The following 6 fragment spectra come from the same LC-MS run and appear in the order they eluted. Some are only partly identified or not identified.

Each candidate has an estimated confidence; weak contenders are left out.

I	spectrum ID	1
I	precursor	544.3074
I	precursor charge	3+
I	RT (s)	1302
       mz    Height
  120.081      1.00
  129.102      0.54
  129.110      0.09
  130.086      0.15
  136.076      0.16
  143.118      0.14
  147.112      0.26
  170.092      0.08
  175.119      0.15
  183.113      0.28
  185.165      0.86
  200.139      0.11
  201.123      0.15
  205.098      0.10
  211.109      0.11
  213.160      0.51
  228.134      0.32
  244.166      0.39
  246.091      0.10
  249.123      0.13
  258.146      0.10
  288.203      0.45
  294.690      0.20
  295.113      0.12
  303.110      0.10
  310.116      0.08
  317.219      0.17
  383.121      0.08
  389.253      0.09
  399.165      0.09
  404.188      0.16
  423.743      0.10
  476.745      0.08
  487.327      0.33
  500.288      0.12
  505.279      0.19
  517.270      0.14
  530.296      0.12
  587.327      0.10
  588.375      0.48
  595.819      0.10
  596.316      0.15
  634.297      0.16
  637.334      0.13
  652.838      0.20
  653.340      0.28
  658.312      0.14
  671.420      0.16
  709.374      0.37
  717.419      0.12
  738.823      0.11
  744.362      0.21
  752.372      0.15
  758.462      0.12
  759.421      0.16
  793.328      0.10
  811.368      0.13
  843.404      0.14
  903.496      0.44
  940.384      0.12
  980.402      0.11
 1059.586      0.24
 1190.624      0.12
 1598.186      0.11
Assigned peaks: a2 185.17, y1-H2O 129.10, b2 213.16, y8 903.50, y13++ 709.37, y12++ isotope 653.34, y1 147.11, y10 1059.59, y12++ 652.84, y1-NH3 130.09, y11++ isotope 596.32, y6 717.42, y4-H2O 500.29, y10++ 530.30, y11 1190.62, y11++ 595.82, y7++ 423.74, y3 389.25
Hits: {"IVINMGVGEAKENKK selected as M+1": "high, 99%"}
Cleavages seen: 9 of 14; Order not fixed by the main ion series: I1-V2, G6-V7, A10-E12, N13-K14

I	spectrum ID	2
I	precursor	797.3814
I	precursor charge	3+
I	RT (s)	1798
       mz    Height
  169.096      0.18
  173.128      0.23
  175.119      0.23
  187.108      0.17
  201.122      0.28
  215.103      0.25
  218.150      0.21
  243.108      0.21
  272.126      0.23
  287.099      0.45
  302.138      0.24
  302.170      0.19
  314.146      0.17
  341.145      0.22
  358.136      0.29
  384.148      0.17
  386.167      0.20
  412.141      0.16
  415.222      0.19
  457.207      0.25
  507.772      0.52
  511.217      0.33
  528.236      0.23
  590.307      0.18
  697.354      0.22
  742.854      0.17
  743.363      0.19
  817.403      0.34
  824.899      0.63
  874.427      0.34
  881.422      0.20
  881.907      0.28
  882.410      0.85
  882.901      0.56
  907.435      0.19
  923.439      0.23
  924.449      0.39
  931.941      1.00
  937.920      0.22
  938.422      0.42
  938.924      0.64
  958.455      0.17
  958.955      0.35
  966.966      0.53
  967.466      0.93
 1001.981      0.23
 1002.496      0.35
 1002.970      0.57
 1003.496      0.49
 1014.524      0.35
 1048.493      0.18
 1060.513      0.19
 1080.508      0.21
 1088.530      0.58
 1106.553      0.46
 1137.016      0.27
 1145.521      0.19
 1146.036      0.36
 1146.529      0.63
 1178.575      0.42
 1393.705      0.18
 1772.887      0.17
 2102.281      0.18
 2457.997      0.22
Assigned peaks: nothing assigned
Hits: unknown

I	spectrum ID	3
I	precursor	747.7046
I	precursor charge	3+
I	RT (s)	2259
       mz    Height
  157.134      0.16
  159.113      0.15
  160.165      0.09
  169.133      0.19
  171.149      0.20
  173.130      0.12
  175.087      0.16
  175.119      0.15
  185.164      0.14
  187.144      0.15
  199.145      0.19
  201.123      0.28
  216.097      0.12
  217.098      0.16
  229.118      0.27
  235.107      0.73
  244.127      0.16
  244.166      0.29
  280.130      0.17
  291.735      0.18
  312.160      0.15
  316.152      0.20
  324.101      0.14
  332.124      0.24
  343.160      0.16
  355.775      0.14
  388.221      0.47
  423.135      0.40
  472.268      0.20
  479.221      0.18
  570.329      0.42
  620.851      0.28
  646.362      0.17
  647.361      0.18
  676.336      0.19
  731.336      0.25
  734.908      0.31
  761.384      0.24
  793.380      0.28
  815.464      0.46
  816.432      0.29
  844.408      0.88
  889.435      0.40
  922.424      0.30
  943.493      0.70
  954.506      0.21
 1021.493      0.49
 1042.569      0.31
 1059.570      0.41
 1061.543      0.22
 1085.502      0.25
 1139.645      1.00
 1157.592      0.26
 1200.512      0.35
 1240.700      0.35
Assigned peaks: y11 1139.65, a2 235.11, y4 388.22, y8 815.46, y11++ 570.33, b3 423.14, y12 1240.70, y14++ 734.91, y12++ 620.85, y9++ 472.27, internal-SVE 316.15
Hits: {"DFC(+57.02)YSVEVTPVQGEIKPGSK selected as M+1": "fairly high, 90%"}
Cleavages seen: 7 of 19; Order not fixed by the main ion series: D1-C3, Y4-V6, E7-V8, P10-V11, G13-K16, P17-K20

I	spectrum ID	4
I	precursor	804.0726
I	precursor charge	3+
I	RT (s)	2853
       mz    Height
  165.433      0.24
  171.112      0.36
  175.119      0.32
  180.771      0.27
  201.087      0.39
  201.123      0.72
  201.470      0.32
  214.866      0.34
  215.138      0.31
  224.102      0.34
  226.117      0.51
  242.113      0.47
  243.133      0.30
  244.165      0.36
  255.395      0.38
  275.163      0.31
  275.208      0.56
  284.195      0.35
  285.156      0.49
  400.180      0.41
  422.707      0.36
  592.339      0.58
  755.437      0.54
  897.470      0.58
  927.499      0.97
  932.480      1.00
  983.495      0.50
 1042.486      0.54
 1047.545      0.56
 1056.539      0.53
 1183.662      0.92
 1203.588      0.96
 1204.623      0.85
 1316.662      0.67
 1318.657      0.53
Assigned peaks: y16++ 932.48, y8 927.50, y10 1203.59, y11 1316.66, y2 275.21, y6 755.44, y9 1056.54, b3-H2O 242.11, b5-H2O 400.18
Hits: {"GTTGTQASFLELFEGDHETIKK selected as M+1": "fairly high, 90%"}
Cleavages seen: 7 of 21; Order not fixed by the main ion series: G1-Q6, A7-E11, G15-D16, H17-I20

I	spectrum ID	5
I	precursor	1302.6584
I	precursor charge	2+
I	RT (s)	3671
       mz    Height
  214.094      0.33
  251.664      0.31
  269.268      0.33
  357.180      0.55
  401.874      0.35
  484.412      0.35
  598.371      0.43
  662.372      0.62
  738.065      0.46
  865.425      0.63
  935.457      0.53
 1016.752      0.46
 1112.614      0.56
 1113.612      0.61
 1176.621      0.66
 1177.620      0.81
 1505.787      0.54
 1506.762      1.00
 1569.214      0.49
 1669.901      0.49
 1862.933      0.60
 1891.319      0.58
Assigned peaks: y11 isotope 1177.62, y11 1176.62, y6 662.37, y11-CH4SO isotope 1113.61, y17 1862.93, y11-CH4SO 1112.61, b3 357.18, y14 1505.79, y9 935.46, y16-CH4SO 1669.90, y6-CH4SO 598.37
Hits: {"IENVEGVEN(+0.98)IESIIQASDGIM(+15.99)VAR selected as M+1": "low, 40%", "IENVEGVENIESIIQASDGIM(+15.99)VAR selected as M+2": "very low, 35%", "IENVEGVENIESIIQ(+0.98)ASDGIM(+15.99)VAR selected as M+1": "very low, 15%"}
Either deamidation, or the instrument picked a heavier isotope.

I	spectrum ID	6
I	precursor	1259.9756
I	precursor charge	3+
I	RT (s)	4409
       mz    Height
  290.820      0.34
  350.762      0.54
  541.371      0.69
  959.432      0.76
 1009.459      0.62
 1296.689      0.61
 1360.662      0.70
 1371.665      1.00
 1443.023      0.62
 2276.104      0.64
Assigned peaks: b13 1371.67, b9 959.43, y16 1360.66, y5 541.37, y16-CH4SO 1296.69
Hits: {"SAEESRDAIAEVIQGTDLLFVTAGM(+15.99)GGGTGSGAAPIIAK selected as M+1": "low, 60%", "something unlisted": "low, 40%"}

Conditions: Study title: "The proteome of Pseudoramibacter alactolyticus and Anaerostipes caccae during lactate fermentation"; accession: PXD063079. Species listed for the study: Anaerostipes caccae and Pseudoramibacter alactolyticus. The sample: material: cells; time: mid-exponential phase. Peptides were generated by digestion with trypsin. Mass spectrometer: Q Exactive. Fragmentation method: HCD.